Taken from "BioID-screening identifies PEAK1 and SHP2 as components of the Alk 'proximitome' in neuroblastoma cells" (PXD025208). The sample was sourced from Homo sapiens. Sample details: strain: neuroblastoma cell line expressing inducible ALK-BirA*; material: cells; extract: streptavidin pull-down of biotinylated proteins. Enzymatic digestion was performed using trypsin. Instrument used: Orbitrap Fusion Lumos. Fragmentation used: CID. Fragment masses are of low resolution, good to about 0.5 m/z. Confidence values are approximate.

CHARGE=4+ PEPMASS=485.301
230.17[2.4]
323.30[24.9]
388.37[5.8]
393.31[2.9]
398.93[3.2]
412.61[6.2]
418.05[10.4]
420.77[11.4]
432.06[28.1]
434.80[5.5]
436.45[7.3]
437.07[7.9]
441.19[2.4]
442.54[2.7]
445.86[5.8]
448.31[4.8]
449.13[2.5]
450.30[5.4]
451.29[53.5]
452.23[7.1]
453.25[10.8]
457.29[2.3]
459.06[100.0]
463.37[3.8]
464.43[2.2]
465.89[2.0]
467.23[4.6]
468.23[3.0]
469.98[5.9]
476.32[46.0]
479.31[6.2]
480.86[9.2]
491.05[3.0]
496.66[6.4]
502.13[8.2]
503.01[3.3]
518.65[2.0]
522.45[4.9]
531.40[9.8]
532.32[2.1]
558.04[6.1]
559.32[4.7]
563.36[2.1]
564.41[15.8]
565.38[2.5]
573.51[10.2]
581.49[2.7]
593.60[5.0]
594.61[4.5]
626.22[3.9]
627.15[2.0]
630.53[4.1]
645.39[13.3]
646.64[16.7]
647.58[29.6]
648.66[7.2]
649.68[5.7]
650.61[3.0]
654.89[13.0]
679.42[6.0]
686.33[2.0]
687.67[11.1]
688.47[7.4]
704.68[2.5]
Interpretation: [TMTpro]-ILVGHALHNDLK[TMTpro], very high
Modified residues: a TMTpro tag on the N-terminus and a TMTpro tag on K12
Explained intensity: 41%
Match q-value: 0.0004
From protein: RNA exonuclease 4 (REXO4, Q9GZR2)
Measured neutral mass: 1937.175 Da
Order not shown by the fragments: I1-L2, H5-H8
Peak labels:
418.05: y8+++
420.77: b9+++
451.29: y1
452.23: y1 isotope
459.06: b10+++
480.86: p-H2O++++
531.40: b2
532.32: b2 isotope
564.41: y2
565.38: y2 isotope
573.51: b8++
654.89: y9++
679.42: y3